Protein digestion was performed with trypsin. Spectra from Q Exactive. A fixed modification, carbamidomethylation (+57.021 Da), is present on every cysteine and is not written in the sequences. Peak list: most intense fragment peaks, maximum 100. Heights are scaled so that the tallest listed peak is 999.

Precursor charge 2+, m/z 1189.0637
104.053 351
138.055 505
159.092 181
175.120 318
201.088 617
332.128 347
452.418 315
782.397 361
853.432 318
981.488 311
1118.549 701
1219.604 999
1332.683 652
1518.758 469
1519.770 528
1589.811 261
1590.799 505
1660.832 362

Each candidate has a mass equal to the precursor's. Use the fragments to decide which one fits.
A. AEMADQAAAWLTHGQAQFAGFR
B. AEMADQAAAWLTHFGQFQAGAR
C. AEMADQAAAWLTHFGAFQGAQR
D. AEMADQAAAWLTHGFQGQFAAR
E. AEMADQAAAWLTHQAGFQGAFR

AEMADQAAAWLTHQAGFQGAFR, choice E.

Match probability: 99%
Peaks accounted for: 104.053 is imm(M); 159.092 is imm(W); 175.120 is y1+; 201.088 is b2+; 332.128 is b3+; 782.397 is y7+; 853.432 is y8+; 981.488 is y9+; 1118.549 is y10+; 1219.604 is y11+; 1332.683 is y12+; 1518.758 is y13+; 1519.770 is y13+ 13C; 1589.811 is y14+; 1660.832 is y15+